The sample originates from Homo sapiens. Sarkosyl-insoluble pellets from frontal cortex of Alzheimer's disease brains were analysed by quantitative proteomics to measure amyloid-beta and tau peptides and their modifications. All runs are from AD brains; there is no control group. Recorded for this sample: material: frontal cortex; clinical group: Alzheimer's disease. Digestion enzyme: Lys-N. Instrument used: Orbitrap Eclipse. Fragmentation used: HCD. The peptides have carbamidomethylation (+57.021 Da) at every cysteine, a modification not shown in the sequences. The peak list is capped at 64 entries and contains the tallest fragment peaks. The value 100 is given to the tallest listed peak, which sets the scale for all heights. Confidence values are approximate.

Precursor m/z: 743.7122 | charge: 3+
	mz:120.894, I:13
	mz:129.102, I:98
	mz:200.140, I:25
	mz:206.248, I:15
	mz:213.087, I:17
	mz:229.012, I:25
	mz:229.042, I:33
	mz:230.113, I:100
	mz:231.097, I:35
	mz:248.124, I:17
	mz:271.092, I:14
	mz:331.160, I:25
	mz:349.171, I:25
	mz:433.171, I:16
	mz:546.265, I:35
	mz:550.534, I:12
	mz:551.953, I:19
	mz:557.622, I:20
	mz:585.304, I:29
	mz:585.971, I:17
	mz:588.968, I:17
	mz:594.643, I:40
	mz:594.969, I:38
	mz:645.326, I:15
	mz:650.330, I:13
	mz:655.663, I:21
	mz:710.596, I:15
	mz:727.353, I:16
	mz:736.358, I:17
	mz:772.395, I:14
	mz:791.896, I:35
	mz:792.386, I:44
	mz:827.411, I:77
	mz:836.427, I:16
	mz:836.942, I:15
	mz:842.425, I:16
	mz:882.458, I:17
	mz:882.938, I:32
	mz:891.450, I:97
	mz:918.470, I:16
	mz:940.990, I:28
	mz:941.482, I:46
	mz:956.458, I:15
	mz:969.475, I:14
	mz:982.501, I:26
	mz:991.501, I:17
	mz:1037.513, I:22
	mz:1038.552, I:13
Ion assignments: [(200.14, "b2"), (213.09, "internal PD"), (230.11, "y2-H2O"), (231.10, "y2-NH3"), (248.12, "y2"), (331.16, "y3-H2O"), (349.17, "y3"), (433.17, "internal PDGY"), (645.33, "internal PDGYIV"), (791.90, "b15(2+)"), (827.41, "b16(2+)"), (882.46, "b17-H2O(2+)"), (882.94, "b17-NH3(2+)"), (891.45, "b17(2+)"), (940.99, "b18(2+)"), (982.50, "b19-H2O(2+)"), (991.50, "b19(2+)")]
Best match: KAPDGYIVKSQHSGNAQVTQT
Confidence: high, 90%
PTMs: none
Elemental formula: C95H153N29O33
Theoretical neutral mass: 2228.1186 Da
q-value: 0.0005
Protein match: ATP-dependent RNA helicase DDX1 (DDX1, Q92499)
Residues: 260-280
Neutral mass: 2228.115 Da